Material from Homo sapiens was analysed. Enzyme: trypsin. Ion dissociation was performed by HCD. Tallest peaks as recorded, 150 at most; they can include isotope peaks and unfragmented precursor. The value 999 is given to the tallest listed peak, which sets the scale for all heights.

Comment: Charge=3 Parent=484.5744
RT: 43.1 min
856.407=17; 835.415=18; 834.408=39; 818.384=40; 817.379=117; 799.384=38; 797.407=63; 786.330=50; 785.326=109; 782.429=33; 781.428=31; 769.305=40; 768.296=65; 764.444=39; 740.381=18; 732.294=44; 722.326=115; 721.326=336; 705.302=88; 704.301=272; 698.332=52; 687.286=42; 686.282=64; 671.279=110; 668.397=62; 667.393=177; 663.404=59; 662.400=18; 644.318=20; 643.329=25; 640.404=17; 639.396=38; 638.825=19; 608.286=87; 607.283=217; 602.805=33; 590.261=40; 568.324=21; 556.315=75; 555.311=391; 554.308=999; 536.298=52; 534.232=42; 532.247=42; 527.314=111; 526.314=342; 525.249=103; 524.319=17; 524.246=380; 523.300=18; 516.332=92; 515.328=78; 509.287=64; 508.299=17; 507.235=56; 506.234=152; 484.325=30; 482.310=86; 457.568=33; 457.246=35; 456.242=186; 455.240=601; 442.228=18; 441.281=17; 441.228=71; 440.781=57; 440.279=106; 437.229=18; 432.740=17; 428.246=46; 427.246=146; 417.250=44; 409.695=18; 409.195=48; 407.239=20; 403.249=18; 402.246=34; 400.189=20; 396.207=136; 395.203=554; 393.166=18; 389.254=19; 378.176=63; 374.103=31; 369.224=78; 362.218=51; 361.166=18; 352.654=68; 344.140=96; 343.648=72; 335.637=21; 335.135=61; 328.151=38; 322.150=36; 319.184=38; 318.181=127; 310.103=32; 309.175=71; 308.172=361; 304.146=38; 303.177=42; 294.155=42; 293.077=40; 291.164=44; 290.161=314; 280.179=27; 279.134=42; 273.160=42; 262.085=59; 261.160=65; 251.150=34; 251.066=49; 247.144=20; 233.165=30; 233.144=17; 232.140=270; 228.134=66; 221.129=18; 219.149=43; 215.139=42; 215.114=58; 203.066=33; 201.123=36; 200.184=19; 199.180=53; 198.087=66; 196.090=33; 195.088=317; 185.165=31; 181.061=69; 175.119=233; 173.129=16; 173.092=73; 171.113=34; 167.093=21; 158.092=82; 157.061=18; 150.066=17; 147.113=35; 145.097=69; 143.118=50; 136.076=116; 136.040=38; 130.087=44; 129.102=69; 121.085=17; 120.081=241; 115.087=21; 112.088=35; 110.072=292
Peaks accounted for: y1 at 175.119, y2 at 232.140, y3 at 395.203, y4 at 524.246, y5 at 671.279, y6 at 785.326, y6^2+ at 393.166, b2 at 195.088, b3 at 308.172, b4 at 455.240, b5 at 554.308, b6 at 667.393, b7 at 781.428, y1-NH3 at 158.092, y2-NH3 at 215.114, y3-NH3 at 378.176, y4-H2O at 506.234, y5-CH4SO at 607.283, y6-CH4SO at 721.326, y6-NH3 at 768.296, y6-CH4SO^2+ at 361.166, y7-CH4SO at 834.408, b3-H2O at 290.161, b4-H2O at 437.229, b5-H2O at 536.298, a2 at 167.093, a3 at 280.179, a4 at 427.246, a5 at 526.314, a6 at 639.396, int GL-CO at 143.118, int GL at 171.113, int FV-CO at 219.149, int IN at 228.134, int LF-CO at 233.165, int FV at 247.144, int LF at 261.160, int NM[Oxidation] at 262.085, int GLF at 318.181, int GLFV at 417.250, imm(H) at 110.072, imm(R-NH3) at 112.088, imm(F) at 120.081, imm(Y) at 136.076, imm(F) M+1 at 121.085, b2 M+1 at 196.090, y2 M+1 at 233.144, b3-H2O M+1 at 291.164, b3 M+1 at 309.175, int GLF M+1 at 319.184, y3 M+1 at 396.207, a4 M+1 at 428.246, b4 M+1 at 456.242, b4 M+2 at 457.246, y4-H2O M+1 at 507.235, y4 M+1 at 525.249, a5 M+1 at 527.314, b5 M+1 at 555.311, b5 M+2 at 556.315, y5-CH4SO M+1 at 608.286, a6 M+1 at 640.404, b6 M+1 at 668.397, y6-CH4SO M+1 at 722.326, y6-NH3 M+1 at 769.305, y6 M+1 at 786.330, y7-CH4SO M+1 at 835.415
Top hit: HGLFVINM[Oxidation]EYGR 99%
Formula: C65H98N18O18S
Matched intensity: 70%
Bonds covered: 10 of 11
Protein match: FAD-dependent oxidoreductase domain-containing protein 2 (FOXRED2, Q8IWF2)